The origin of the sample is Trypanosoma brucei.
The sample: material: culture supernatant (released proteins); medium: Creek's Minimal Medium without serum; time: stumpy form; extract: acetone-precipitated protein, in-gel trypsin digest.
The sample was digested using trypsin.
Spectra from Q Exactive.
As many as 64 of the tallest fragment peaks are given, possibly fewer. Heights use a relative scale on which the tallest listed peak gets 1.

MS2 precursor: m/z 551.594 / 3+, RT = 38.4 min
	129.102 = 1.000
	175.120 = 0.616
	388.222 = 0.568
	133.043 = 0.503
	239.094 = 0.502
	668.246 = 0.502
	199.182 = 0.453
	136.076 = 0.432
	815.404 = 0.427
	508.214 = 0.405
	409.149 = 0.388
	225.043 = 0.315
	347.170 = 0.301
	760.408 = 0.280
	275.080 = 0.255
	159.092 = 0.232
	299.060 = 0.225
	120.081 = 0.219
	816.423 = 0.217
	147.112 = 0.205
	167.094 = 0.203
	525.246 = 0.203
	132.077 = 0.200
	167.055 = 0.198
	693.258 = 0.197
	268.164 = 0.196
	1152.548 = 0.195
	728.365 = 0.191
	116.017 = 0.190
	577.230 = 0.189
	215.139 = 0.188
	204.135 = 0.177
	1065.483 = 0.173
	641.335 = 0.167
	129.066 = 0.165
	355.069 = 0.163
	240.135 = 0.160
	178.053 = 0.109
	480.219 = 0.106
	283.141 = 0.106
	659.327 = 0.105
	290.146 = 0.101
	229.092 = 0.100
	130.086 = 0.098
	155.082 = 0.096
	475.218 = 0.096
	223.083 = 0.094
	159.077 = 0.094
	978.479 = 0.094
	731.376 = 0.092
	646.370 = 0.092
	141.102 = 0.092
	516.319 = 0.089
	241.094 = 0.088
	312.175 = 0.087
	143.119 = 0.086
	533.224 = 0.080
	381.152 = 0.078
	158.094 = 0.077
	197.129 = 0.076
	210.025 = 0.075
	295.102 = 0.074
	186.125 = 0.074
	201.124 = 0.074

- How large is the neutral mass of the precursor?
  The calculation (m/z − 1.00728) × 3 returns 1651.760 Da.

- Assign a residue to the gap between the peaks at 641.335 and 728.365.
  The spacing of 87.030 matches serine (S), whose residue mass is 87.032.

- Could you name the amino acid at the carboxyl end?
  R (arginine).

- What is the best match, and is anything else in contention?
  LINC[Carbamidomethyl]SSYSSSEIHR (0.99)

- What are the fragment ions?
    175.120 y1
  133.043 imm(C(cam))
  199.182 a2
  136.076 imm(Y)
  815.404 y7
  1152.548 y10
  728.365 y6
  1065.483 y9
  641.335 y5
  978.479 y8
  312.175 y2
  158.094 y1-NH3

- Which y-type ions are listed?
  y1, y2, y5, y6, y7, y8, y9 and y10.

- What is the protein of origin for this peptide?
  Coronin (Tb08.28F14.610, Q57W63), residues 318 to 331.